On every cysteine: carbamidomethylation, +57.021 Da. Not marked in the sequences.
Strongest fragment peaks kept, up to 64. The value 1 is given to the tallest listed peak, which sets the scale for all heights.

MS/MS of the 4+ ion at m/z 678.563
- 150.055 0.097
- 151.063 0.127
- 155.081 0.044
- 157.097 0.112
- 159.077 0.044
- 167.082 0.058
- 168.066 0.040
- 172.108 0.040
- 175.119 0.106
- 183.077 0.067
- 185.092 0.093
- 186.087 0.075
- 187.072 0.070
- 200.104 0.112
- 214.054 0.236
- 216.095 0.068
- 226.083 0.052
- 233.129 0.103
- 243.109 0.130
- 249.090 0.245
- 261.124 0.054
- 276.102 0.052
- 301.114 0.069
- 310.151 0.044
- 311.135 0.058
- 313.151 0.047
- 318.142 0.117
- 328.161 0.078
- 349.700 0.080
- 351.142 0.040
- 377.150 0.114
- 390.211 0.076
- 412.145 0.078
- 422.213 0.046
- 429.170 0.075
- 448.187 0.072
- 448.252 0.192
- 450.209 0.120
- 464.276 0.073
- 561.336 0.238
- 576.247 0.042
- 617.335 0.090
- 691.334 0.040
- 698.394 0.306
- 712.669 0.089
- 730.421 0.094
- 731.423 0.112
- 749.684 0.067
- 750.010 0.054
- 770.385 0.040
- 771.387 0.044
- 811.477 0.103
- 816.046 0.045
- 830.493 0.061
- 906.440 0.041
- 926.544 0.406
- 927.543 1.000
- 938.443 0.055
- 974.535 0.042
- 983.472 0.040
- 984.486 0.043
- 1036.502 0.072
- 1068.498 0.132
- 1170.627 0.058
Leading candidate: TM[Oxidation]QAQPYSTM[Oxidation]HNSNNYLHLSVSR
Estimated confidence: 99%
Other contenders: none
Molecular formula: C113H175N35O39S2; Calculated monoisotopic mass: 2710.2228 Da; Intensity explained: 33%; Cleavages seen: 11 of 22; From protein: Complement C3 (C3, P01026); Neutral mass: 2710.223 Da; Residues the ladder does not order: T1-M2, P6-Y7, S8-N15, S20-S22
Ion assignments: 172.108 -> y3-H2O(2+), 175.119 -> y1, 185.092 -> b2-CH4SO, 249.090 -> b2, 313.151 -> b3-CH4SO, 328.161 -> int. QAQ, 349.700 -> y6(2+), 377.150 -> b3, 448.187 -> b4, 448.252 -> y4, 561.336 -> y5, 576.247 -> b5, 698.394 -> y6, 712.669 -> y18(3+), 811.477 -> y7, 906.440 -> y16-CH4SO(2+), 938.443 -> y16(2+), 974.535 -> y8, 1036.502 -> y18-CH4SO(2+), 1068.498 -> y18(2+)
Apparently also in the isolation window: GQNQPVLNITNR/2 at m/z 677.37, with 186.087 -> b2, 390.211 -> y3, 617.335 -> y5, 730.421 -> y6, 926.544 -> y8

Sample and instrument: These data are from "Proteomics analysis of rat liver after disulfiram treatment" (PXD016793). Sample source (organism): Rattus norvegicus. The sample: strain: Sprague-Dawley; material: liver; treatment: none (standard diet alone); dose: 0 mg/kg body weight; medium: standard diet; time: 12 weeks. The peptides result from digestion with trypsin. Recorded with HCD fragmentation (instrument: Q Exactive).